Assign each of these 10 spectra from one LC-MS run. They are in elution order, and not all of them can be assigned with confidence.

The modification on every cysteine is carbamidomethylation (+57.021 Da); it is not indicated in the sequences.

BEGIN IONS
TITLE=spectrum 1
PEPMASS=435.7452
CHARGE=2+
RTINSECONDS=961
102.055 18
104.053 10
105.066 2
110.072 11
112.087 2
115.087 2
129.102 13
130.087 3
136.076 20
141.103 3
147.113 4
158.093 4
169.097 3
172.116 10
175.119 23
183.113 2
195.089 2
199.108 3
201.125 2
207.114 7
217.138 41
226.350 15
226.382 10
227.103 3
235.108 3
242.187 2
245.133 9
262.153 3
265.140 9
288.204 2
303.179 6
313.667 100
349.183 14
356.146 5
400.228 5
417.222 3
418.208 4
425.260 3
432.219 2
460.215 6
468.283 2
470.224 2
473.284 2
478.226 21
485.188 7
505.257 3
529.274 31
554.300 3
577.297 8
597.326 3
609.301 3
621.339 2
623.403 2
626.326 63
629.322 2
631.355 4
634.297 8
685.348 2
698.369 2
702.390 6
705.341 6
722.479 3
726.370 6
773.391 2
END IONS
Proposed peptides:
1) APAANLASR (low, 60%)
Fragment matches:
m/z 112.087: Imm-R-NH3
m/z 141.103: a2
m/z 158.093: y1-NH3
m/z 169.097: b2
m/z 175.119: y1
m/z 262.153: y2
m/z 400.228: y8++
m/z 631.355: y6
m/z 702.390: y7

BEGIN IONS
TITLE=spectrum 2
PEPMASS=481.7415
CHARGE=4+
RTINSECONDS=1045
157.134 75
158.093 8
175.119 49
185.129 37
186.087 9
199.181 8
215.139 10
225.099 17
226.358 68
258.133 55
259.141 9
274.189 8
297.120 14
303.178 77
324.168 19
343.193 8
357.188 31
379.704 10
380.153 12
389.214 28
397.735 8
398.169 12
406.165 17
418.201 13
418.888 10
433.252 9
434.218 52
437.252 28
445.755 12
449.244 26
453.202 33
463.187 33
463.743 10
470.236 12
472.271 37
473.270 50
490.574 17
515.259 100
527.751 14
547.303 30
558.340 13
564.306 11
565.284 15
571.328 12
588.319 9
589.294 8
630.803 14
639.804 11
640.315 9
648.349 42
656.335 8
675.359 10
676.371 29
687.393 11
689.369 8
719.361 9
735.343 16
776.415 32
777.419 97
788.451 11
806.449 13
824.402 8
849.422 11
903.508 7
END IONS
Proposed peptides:
1) HSVIQN(+0.98)GKENSTIPDQR (medium, 65%)
2) HSVIQNGKEN(+0.98)STIPDQR (very low, 10%)
The site of the modification is ambiguous.
Fragment matches for the leading candidate:
m/z 158.093: y1-NH3
m/z 175.119: y1
m/z 225.099: b2
m/z 258.133: y4++
m/z 303.178: y2
m/z 324.168: b3
m/z 418.201: y3
m/z 437.252: b4
m/z 515.259: y4
m/z 547.303: b5-H2O
m/z 639.804: b12-H2O++

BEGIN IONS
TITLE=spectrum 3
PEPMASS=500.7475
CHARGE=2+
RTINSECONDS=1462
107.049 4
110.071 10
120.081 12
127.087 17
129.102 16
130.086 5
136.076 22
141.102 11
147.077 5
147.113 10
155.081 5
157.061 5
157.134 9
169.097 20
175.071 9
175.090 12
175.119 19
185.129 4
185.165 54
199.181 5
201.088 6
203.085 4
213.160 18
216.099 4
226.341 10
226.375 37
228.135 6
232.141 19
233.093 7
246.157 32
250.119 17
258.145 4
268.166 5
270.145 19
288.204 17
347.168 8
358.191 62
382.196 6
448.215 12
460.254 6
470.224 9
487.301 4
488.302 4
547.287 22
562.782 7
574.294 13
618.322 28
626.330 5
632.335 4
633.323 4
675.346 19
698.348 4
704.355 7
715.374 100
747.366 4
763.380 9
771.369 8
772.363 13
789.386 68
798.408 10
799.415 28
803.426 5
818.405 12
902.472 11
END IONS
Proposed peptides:
1) AMEAE(-18.01)AAGLR (very low, 15%)
2) AME(-18.01)AEAAGLR (very low, 15%)
The site of the modification is ambiguous.
Fragment matches for the leading candidate:
m/z 175.090: a2
m/z 175.119: y1
m/z 203.085: b2
m/z 288.204: y2
m/z 487.301: y5
m/z 798.408: y8

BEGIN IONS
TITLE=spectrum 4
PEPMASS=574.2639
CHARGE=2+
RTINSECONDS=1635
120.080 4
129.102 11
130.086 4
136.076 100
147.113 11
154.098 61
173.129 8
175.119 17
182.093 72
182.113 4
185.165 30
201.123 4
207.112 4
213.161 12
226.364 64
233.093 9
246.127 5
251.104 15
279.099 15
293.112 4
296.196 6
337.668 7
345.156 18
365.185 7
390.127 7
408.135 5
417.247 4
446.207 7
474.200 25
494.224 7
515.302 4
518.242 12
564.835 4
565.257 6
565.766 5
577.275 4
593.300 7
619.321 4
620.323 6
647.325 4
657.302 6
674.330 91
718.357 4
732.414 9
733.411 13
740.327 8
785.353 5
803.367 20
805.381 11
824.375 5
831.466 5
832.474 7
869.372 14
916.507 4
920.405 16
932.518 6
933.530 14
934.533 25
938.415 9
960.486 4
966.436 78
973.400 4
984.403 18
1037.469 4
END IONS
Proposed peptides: no confident match

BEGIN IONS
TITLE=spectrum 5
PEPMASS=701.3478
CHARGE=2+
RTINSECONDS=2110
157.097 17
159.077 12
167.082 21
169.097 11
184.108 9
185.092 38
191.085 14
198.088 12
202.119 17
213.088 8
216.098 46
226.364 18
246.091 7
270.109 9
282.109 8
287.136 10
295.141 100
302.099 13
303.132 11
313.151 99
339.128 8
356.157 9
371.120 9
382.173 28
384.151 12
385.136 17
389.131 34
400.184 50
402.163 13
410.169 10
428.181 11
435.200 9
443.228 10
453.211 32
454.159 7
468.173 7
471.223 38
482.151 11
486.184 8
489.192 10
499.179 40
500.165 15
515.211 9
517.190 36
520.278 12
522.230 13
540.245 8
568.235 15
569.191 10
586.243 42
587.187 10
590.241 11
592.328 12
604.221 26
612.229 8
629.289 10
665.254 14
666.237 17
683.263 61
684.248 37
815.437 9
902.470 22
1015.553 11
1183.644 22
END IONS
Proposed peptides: unknown

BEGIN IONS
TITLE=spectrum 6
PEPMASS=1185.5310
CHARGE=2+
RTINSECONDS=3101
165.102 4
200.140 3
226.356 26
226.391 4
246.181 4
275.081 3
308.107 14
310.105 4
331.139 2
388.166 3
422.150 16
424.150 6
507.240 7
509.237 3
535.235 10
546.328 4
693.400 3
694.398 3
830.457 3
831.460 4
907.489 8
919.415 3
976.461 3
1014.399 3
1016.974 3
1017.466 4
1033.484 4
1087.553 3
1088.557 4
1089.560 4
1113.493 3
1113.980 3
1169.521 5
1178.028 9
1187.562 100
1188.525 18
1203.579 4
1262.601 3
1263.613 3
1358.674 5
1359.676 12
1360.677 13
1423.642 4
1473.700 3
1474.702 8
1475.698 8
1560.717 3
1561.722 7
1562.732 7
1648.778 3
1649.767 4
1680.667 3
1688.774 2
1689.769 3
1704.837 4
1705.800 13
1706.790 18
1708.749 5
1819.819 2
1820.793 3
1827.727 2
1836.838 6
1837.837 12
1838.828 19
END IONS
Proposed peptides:
1) FCNIMGSSN(+0.98)GVDQEHFSNVVK (medium, 75%)
2) FCNIMGSSNGVDQ(+0.98)EHFSNVVK (very low, 15%)
The site of the modification is ambiguous.
Fragment matches for the leading candidate:
m/z 246.181: y2
m/z 308.107: b2
m/z 422.150: b3
m/z 507.240: a4
m/z 535.235: b4
m/z 546.328: y5
m/z 693.400: y6
m/z 830.457: y7
m/z 1087.553: y9
m/z 1358.674: y12
m/z 1473.700: y13
m/z 1560.717: y14

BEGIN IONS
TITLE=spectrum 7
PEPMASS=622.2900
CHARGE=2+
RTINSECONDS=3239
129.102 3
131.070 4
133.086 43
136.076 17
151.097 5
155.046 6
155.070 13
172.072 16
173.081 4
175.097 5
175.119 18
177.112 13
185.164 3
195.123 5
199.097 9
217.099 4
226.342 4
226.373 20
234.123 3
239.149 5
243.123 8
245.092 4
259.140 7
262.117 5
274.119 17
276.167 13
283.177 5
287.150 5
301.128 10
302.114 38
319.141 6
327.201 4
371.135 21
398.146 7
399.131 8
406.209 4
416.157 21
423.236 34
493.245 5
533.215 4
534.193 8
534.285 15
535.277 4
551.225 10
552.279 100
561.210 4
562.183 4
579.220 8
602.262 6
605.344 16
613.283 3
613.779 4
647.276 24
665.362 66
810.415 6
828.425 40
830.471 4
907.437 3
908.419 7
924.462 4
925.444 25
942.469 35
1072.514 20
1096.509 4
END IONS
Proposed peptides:
1) GNFN(-17.03)YIEFTR (medium, 75%)
Fragment matches:
m/z 136.076: Imm-Y
m/z 155.046: b2-NH3
m/z 172.072: b2
m/z 175.119: y1
m/z 217.099: int(FN(-17.03)-CO)
m/z 234.123: int(NF-CO)
m/z 245.092: int(FN(-17.03))
m/z 259.140: y2-NH3
m/z 262.117: int(NF)
m/z 276.167: y2
m/z 301.128: b3-H2O
m/z 302.114: b3-NH3
m/z 319.141: b3
m/z 398.146: b4-H2O
m/z 399.131: b4-NH3
m/z 406.209: y3-NH3
m/z 416.157: b4
m/z 423.236: y3
m/z 551.225: a5
m/z 552.279: y4
m/z 561.210: b5-H2O
m/z 579.220: b5
m/z 613.283: precursor-H2O++
m/z 613.779: precursor-NH3++
m/z 665.362: y5
m/z 810.415: y6-H2O
m/z 828.425: y6
m/z 907.437: y7-H2O
m/z 908.419: y7-NH3
m/z 925.444: y7
m/z 1072.514: y8

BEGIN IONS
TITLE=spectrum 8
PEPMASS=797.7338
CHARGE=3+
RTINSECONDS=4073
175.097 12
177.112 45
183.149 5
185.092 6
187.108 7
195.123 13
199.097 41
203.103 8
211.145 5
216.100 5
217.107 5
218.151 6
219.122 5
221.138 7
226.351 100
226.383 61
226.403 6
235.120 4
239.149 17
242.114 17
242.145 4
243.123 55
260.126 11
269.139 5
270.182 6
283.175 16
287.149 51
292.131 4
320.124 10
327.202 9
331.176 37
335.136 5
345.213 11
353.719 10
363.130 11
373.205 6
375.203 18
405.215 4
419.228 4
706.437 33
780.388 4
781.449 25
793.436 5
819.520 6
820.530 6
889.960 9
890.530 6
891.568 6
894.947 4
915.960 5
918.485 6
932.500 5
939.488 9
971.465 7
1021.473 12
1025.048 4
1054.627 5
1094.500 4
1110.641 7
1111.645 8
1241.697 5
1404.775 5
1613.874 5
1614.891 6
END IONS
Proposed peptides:
1) CTVSVETRLNQPQPDFTKNR isolated at M+1 (low, 45%)
2) GSLFMCSIVQGCKRTYLSQR (very low, 15%)
More than one sequence is compatible with the scan.
Fragment matches for the leading candidate:
m/z 780.388: y6
m/z 1613.874: y13
m/z 1614.891: y13 isotope

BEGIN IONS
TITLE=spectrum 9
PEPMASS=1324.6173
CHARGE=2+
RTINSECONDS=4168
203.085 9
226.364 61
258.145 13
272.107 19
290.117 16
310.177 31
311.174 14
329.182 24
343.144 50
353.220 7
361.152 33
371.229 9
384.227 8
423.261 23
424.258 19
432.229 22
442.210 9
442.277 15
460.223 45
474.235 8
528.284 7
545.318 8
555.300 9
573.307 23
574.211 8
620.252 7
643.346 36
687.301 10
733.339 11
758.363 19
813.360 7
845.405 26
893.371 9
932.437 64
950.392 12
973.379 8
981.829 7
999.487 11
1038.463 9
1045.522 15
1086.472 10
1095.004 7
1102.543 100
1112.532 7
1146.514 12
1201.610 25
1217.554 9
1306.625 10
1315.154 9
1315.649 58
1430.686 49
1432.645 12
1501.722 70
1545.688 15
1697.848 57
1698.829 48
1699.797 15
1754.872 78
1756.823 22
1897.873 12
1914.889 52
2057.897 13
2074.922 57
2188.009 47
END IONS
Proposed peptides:
1) AMSAVLCCGPVADNVGLSSDGYLYK isolated at M+1 (high, 99%)
Calculated mass: 2646.2128 Da
Cleavages seen: 19 of 24
Fragment matches:
m/z 203.085: b2
m/z 258.145: int(SAV)
m/z 272.107: b3-H2O
m/z 290.117: b3
m/z 310.177: y2
m/z 343.144: b4-H2O
m/z 361.152: b4
m/z 371.229: int(SAVL)
m/z 384.227: int(NVGL)
m/z 423.261: y3
m/z 432.229: a5
m/z 442.210: b5-H2O
m/z 460.223: b5
m/z 555.300: b6-H2O
m/z 573.307: b6
m/z 643.346: y5
m/z 733.339: b7
m/z 845.405: y7
m/z 893.371: b8
m/z 932.437: y8
m/z 950.392: b9
m/z 1045.522: y9
m/z 1102.543: y10
m/z 1146.514: b11
m/z 1201.610: y11
m/z 1217.554: b12
m/z 1315.649: y12
m/z 1430.686: y13
m/z 1501.722: y14
m/z 1545.688: b15
m/z 1697.848: y16
m/z 1754.872: y17
m/z 1897.873: y18-NH3
m/z 1914.889: y18
m/z 2057.897: y19-NH3
m/z 2074.922: y19
m/z 2188.009: y20

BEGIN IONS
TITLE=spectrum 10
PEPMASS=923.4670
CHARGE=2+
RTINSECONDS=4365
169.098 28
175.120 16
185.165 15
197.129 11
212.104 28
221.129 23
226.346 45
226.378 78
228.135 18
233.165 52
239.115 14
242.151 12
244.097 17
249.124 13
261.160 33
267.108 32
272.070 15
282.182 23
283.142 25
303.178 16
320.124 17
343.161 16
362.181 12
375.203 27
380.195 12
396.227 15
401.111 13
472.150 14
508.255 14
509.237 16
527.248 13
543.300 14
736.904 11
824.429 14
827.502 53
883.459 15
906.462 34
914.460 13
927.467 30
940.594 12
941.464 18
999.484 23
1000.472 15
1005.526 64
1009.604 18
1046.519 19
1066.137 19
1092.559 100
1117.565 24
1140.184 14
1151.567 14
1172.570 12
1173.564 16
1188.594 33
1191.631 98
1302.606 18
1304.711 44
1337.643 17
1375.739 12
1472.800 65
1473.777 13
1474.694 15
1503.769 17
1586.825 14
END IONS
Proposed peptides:
1) (+43.01)-EAVTTIAAYWHGTQVR (very low, 35%)
Fragment matches:
m/z 175.120: y1
m/z 244.097: b2
m/z 343.161: b3
m/z 527.248: b5-H2O
m/z 883.459: y7
m/z 914.460: precursor-H2O++
m/z 1046.519: y8
m/z 1117.565: y9
m/z 1188.594: y10
m/z 1503.769: y13

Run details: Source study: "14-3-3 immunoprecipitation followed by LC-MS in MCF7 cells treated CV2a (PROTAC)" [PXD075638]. Sample source (organism): Homo sapiens. Sample conditions: strain: MCF7; material: cells; extract: pan-14-3-3 immunoprecipitation. The proteins were cleaved with trypsin. The fragmentation method was HCD, and the measurements were made on Orbitrap Exploris 480.